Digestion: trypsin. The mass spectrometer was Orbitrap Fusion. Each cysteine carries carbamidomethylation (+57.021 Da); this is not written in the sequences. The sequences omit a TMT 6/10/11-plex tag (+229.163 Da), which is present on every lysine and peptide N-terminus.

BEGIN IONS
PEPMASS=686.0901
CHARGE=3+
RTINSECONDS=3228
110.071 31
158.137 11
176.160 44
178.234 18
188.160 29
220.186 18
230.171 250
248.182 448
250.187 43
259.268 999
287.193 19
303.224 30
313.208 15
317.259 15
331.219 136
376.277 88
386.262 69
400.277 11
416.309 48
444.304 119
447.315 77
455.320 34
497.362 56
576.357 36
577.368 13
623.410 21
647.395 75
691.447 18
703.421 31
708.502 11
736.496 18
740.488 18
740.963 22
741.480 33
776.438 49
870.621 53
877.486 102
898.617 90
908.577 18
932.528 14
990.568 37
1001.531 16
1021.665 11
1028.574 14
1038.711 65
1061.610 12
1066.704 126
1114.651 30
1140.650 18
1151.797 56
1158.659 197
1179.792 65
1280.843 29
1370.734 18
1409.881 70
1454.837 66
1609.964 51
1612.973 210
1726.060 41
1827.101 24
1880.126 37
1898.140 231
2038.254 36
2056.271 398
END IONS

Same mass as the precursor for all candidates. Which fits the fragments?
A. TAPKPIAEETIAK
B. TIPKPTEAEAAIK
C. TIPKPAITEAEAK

Result: C, TIPKPAITEAEAK. Matches among the b and y ions: 7 for A, 8 for B and 20 for C.

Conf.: firm
Annotated peaks:
230.171	tag ion
303.224	a1
331.219	b1
376.277	y1
416.309	a2
444.304	b2
447.315	y2
576.357	y3
623.410	int(PKPA)
647.395	y4
736.496	int(PKPAI)
740.963	b10(2+)
776.438	y5
870.621	a4
877.486	y6
898.617	b4
990.568	y7
1038.711	a6
1061.610	y8
1066.704	b6
1140.650	y9-H2O
1151.797	a7
1158.659	y9
1179.792	b7
1280.843	b8
1409.881	b9
1609.964	b11
1612.973	y11
1726.060	y12
2056.271	prec